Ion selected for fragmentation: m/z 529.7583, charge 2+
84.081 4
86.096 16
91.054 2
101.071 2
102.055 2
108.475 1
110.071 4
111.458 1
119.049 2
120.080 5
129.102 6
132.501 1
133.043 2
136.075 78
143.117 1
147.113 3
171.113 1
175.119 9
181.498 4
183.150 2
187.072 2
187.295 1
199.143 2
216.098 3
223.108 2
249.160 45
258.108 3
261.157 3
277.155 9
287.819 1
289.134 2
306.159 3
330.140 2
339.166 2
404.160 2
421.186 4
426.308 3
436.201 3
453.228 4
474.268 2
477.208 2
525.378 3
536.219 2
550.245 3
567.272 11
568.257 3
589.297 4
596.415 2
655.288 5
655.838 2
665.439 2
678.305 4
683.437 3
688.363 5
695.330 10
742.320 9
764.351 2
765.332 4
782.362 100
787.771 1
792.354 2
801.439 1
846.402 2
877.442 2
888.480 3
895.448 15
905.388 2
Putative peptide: YLSQNFMR (confidence 99%)
Modifications: none | Calculated mass: 1057.5015 Da | Protein match: Uncharacterized protein (TGME49_309600, A0A125YR84) | Residues: 935-942 | Species: Toxoplasma gondii
Assigned peaks: immonium L/I 86.096; immonium Q 101.071; immonium F 120.080; immonium Y 136.075; y1 175.119; int(SQ) 216.098; a2 249.160; b2 277.155; y2-NH3 289.134; y2 306.159; int(SQN) 330.140; y3-NH3 436.201; y3 453.228; int(SQNF) 477.208; y4-NH3 550.245; y4 567.272; y5-NH3 678.305; y5 695.330; y6-H2O 764.351; y6-NH3 765.332; y6 782.362; y7-H2O 877.442; y7 895.448
Likely also present: KVVVVASYSSFC[+57.0215]NK (3+), giving y1 147.113; y2 261.157; y3 421.186; b4 426.308; b5 525.378; y4 568.257; b6 596.415; y5 655.288; y6 742.320; y7 905.388

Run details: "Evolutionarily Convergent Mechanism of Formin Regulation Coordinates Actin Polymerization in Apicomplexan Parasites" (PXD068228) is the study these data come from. The sample was sourced from Toxoplasma gondii ME49. The sample: strain: ME49; extract: in-gel tryptic digest. Protein cleavage by trypsin. These spectra were measured on Orbitrap Eclipse.